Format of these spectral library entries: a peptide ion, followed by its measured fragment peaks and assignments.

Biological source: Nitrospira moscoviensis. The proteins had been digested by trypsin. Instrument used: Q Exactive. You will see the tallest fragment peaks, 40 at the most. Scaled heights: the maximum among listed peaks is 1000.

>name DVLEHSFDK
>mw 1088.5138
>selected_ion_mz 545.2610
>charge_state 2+
peak_mz,norm. int.,ion
84.081,157,imm K-NH3
86.097,419,imm L/I
93.539,46,
95.585,44,
96.939,44,
110.071,113,imm H
120.080,409,imm F
129.102,257,y1-H2O
130.086,131,y1-NH3
139.027,49,
142.085,73,
142.122,53,
147.112,207,y1
159.112,534,
187.107,1000,a2
215.102,213,b2
219.148,265,
225.098,53,internal HS
247.109,165,
247.142,96,
262.139,65,y2
267.107,61,internal EH
270.107,106,
275.207,75,
300.997,46,
328.183,56,b3
334.176,240,
337.872,55,
341.181,60,
398.202,58,
496.234,79,y4
633.291,187,y5
657.389,285,
756.455,136,
761.284,61,
762.339,76,y6
788.742,70,
809.938,63,
875.415,93,y7
903.512,126,
Estimated probability: 99%

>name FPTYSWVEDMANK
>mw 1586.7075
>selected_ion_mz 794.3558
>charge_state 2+
peak_mz,norm. int.,ion
110.070,580,
110.574,178,
120.080,1000,imm F
129.101,723,y1-H2O
136.075,438,imm Y
145.813,154,
160.079,145,
162.432,180,
171.112,336,internal PT-CO
175.117,465,
181.096,207,internal PT-H2O
197.128,160,
199.107,260,internal PT
201.121,183,
209.090,253,
216.135,154,
217.133,588,a2
230.078,182,
244.129,215,y2-NH3
245.127,367,b2
261.156,199,y2
274.115,222,
301.042,277,
308.381,166,
328.164,192,b3-H2O
463.236,173,y4
523.248,176,
634.971,169,
707.302,369,y6
743.857,168,
775.451,290,
806.371,370,y7
987.529,200,
1079.497,248,y9
1242.537,203,y10
1398.039,200,
1565.433,207,
1634.397,207,
Estimated probability: 99%

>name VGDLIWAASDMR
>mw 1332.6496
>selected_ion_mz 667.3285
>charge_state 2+
peak_mz,norm. int.,ion
102.055,52,
110.071,176,
120.081,157,
129.102,140,a2
130.066,70,
136.075,94,
147.112,69,
149.044,63,
159.091,72,imm W
167.055,199,
175.118,181,y1
185.165,52,
199.180,343,
201.123,80,
225.042,124,
227.175,296,
239.092,88,
272.123,617,b3
285.008,93,
286.137,190,internal GDL
299.061,71,
306.158,537,y2
340.258,60,
355.069,152,
357.211,260,a4
358.984,70,
359.027,1000,
360.025,183,
385.207,170,b4
399.223,60,internal GDLI
429.087,54,
453.268,64,
470.294,65,
558.273,56,
579.251,90,y5
650.291,237,y6
798.432,60,
836.369,566,y7
883.405,59,
949.445,156,y8
Estimated probability: 99%